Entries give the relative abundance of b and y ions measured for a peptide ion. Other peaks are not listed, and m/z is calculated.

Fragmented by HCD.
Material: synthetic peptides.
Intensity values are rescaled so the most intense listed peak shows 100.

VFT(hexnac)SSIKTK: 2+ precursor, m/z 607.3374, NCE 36
-----
[147.113, 28] y1;
[247.144, 47] b2;
[248.160, 19] y2;
[376.255, 100] y3;
[489.340, 26] y4;
[576.372, 49] y5;
[663.404, 56] y6
-----

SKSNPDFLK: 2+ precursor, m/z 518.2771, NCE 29
-----
[147.113, 16] y1;
[216.134, 27] b2;
[260.197, 6] y2;
[303.166, 5] b3;
[315.148, 2] b6²⁺;
[407.265, 11] y3;
[417.209, 5] b4;
[474.761, 11] y8²⁺;
[522.292, 2] y4;
[619.345, 34] y5;
[629.289, 9] b6;
[733.388, 15] y6;
[776.357, 11] b7;
[820.420, 100] y7;
[889.441, 7] b8
-----

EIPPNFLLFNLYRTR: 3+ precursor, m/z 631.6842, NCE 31
-----
[243.134, 7] b2;
[541.809, 4] y8²⁺;
[598.351, 4] y9²⁺;
[671.885, 9] y10²⁺;
[728.907, 11] y11²⁺;
[777.433, 65] y12²⁺;
[825.959, 100] y13²⁺
-----

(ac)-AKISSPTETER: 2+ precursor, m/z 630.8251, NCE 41
-----
[175.119, 61] y1;
[242.150, 22] b2;
[304.162, 8] y2;
[355.234, 32] b3;
[366.680, 2] y6²⁺;
[405.209, 26] y3;
[442.266, 3] b4;
[534.252, 5] y4;
[635.299, 4] y5;
[732.352, 36] y6;
[819.384, 24] y7;
[906.416, 100] y8;
[1019.500, 34] y9
-----

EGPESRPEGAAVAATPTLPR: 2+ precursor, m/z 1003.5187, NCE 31
-----
[175.119, 11] y1;
[272.172, 18] y2;
[284.124, 6] b3;
[385.256, 5] y3;
[541.249, 5] b11²⁺;
[583.356, 14] y5;
[656.300, 32] b6;
[712.344, 5] b15²⁺;
[755.441, 5] y7;
[797.439, 71] y16²⁺;
[826.478, 8] y8;
[882.395, 17] b8;
[910.487, 6] y18²⁺;
[938.997, 100] y19²⁺;
[996.584, 6] y10;
[1067.621, 5] y11;
[1124.642, 24] y12;
[1180.559, 6] b12;
[1251.596, 5] b13;
[1322.634, 6] b14;
[1350.738, 44] y14;
[1423.681, 14] b15
-----

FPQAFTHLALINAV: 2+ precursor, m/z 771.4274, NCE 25
-----
[189.123, 10] y2;
[303.166, 39] y3;
[373.187, 12] b3;
[416.250, 13] y4;
[444.224, 10] b4;
[507.264, 46] b9²⁺;
[549.819, 21] y10²⁺;
[563.806, 100] b10²⁺;
[620.348, 50] b11²⁺;
[677.369, 85] b12²⁺;
[697.893, 10] y13²⁺;
[712.888, 58] b13²⁺;
[829.399, 12] b7;
[942.483, 9] b8;
[1013.520, 45] b9;
[1098.631, 11] y10;
[1126.604, 77] b10;
[1239.688, 88] b11
-----

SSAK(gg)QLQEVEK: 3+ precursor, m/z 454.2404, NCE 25
-----
[147.113, 20] y1;
[175.071, 48] b2;
[244.627, 10] b4²⁺;
[246.108, 3] b3;
[276.155, 22] y2;
[308.656, 18] b5²⁺;
[316.666, 7] y5²⁺;
[365.198, 12] b6²⁺;
[373.208, 14] y6²⁺;
[375.224, 25] y3;
[429.227, 10] b7²⁺;
[437.237, 4] y7²⁺;
[488.246, 16] b4;
[493.749, 3] b8²⁺;
[504.266, 83] y4;
[558.306, 40] y8²⁺;
[593.825, 89] y9²⁺;
[607.804, 1] b10²⁺;
[616.305, 59] b5;
[632.325, 100] y5;
[637.341, 28] y10²⁺;
[729.389, 13] b6;
[745.409, 55] y6;
[857.448, 6] b7;
[873.468, 26] y7;
[986.490, 2] b8
-----